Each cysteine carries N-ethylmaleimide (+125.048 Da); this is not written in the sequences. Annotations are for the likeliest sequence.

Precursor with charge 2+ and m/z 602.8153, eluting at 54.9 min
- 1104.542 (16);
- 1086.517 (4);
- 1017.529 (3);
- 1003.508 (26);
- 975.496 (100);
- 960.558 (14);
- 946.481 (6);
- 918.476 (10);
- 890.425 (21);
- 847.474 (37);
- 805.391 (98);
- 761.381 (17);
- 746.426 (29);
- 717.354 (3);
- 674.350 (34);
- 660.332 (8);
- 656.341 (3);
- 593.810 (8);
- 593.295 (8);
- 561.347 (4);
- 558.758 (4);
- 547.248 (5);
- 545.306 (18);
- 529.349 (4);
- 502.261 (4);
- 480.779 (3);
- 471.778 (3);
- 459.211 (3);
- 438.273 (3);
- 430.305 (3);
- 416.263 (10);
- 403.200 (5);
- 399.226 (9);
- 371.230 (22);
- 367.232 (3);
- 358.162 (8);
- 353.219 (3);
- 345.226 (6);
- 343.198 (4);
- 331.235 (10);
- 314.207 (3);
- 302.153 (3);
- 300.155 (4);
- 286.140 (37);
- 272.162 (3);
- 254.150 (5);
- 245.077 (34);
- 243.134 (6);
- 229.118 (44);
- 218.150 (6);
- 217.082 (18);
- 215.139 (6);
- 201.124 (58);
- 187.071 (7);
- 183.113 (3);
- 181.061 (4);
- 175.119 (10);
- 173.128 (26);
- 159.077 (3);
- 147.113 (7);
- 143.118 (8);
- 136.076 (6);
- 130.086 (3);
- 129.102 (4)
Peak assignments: 147.11 -> y1, 331.24 -> y3, 430.31 -> y4, 561.35 -> y5, 746.43 -> y7, 847.47 -> y8, 960.56 -> y9, 480.78 -> y9^2, 545.31 -> y10^2, 245.08 -> b2, 358.16 -> b3, 459.21 -> b4, 129.10 -> y1-H2O, 130.09 -> y1-NH3, 314.21 -> y3-NH3, 471.78 -> y9-H2O^2, 217.08 -> a2, 593.81 -> precursor-H2O^2, 254.15 -> internal LTG-H2O, 272.16 -> internal LTG, 302.15 -> internal MVA
Suggested sequence: DELTGQMVAIK
Chance of being right: 0.98
Modified residues: none | Molecular formula: C51H89N13O18S | Monoisotopic mass: 1203.6169 Da | Mass error: -0.7 ppm | Cleavages seen: 8 of 10 | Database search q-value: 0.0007 | Precursor neutral mass: 1203.616 Da | Order not fixed by the main ion series: G5-Q6, A9-I10

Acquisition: Species listed for the study: Yarrowia lipolytica and Rhodotorula toruloides. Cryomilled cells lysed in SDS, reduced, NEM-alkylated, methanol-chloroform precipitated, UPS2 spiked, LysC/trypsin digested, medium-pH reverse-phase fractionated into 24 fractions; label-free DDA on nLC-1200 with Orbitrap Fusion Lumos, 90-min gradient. Digestion: trypsin. Fragmentation was carried out by HCD.